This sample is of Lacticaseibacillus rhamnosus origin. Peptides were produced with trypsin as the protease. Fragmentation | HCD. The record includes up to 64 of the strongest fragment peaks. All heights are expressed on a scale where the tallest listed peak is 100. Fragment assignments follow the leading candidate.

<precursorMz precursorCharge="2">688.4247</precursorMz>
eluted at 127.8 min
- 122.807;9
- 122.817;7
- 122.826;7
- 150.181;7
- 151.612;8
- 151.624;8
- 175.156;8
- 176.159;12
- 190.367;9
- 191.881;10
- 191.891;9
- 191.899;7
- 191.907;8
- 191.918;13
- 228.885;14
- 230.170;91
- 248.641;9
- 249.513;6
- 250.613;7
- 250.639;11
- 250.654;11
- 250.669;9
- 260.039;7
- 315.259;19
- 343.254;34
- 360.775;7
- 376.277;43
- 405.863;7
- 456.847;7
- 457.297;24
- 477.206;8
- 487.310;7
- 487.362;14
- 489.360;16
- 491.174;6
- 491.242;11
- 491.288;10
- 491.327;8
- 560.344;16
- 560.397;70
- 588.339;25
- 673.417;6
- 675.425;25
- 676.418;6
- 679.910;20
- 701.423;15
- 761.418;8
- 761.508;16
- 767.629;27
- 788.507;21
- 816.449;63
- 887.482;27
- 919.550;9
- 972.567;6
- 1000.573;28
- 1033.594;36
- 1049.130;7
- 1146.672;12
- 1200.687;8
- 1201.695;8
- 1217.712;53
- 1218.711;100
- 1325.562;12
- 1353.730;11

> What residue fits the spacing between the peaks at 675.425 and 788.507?
A gap of 113.082 fits leucine or isoleucine (L/I), residue mass 113.084.

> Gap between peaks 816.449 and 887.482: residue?
Observed difference: 71.033. Matching residue: alanine (A). Residue mass: 71.037.

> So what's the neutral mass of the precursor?
Using (m/z − 1.00728) × 2, the mass is 1374.835 Da.

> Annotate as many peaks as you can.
{"376.28": "y1 +K[+229.1629]", "489.36": "y2 +I", "560.40": "y3 +A", "675.43": "y4 +D", "788.51": "y5 +L", "919.55": "y6 +M", "1033.59": "y7 +N", "343.25": "b1 +[+229.1629]-I", "457.30": "b2 +N", "588.34": "b3 +M", "701.42": "b4 +L", "816.45": "b5 +D", "887.48": "b6 +A", "1000.57": "b7 +I", "315.26": "a1", "560.34": "a3", "679.91": "precursor-NH3^2", "230.17": "intact tag"}

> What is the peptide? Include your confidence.
[+229.1629]-INMLDAIK[+229.1629]
ID confidence: 99%

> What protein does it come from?
Lysine--tRNA ligase (lysS, A0A6N2ZLR0), residues 324 to 331.

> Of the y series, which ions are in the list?
y1, y2, y3, y4, y5, y6 and y7.

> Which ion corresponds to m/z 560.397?
It is y3 at m/z 560.397: the last 3 residues (AIK), charge 1+.